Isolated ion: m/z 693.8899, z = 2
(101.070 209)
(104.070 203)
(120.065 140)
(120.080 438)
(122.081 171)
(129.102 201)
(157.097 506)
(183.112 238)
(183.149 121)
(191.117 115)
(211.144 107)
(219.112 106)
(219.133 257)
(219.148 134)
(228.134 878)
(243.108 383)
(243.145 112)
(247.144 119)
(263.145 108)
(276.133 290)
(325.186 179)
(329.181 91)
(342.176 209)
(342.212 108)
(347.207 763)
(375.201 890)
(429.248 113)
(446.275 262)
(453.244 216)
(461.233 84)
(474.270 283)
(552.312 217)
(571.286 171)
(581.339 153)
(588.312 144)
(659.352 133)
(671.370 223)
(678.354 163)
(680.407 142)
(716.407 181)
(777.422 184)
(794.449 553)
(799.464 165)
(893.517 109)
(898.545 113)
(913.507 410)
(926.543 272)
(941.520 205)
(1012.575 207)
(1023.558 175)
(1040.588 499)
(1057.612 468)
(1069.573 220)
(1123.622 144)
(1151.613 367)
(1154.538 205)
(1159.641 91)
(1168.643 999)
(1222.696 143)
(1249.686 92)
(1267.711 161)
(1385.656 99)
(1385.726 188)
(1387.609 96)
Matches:
#1 VGAFVNKPINQVT [0.99]
Error: -1.0 ppm
Bond coverage: 10 of 12
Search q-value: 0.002
Neutral mass: 1385.765 Da
Stretches of unproven order: V1-G2, P8-I9
Annotation:
101.07	imm. Q
120.07	y1
120.08	imm. F
129.10	a2
157.10	b2
183.15	internal-PI-CO
191.12	internal-AF-CO
211.14	internal-PI
219.11	internal-AF
219.13	y2
219.15	internal-FV-CO
228.13	b3
243.11	internal-NQ
243.15	internal-NK
247.14	internal-FV
276.13	internal-GAF
325.19	internal-PIN
329.18	y3-H2O
342.18	internal-NQV
342.21	internal-VNK
347.21	a4
375.20	b4
446.28	a5
453.24	internal-PINQ
461.23	y4
474.27	b5
552.31	internal-PINQV
571.29	b6-NH3
588.31	b6
671.37	y6
716.41	b7
799.46	y7
898.55	a9
913.51	y8
926.54	b9
1012.58	y9
1023.56	b10-NH3
1040.59	b10
1151.61	b11-NH3
1159.64	y10
1168.64	b11
1267.71	b12

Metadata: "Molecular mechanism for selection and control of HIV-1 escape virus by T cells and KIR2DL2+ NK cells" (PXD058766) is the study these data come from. The study's record names Homo sapiens and Human immunodeficiency virus 1. Experimental condition: strain: CD4.221-C*12:02; material: B lymphoblastoid cells; treatment: HIV-1 NL4-3 infection; genotype: virus wild type; time: 3 days post infection; extract: HLA class I peptides (W6/32 immunoprecipitation); fraction: even fraction pool. No enzymatic digestion preceded the measurement of these peptides. Acquired on Q Exactive HF.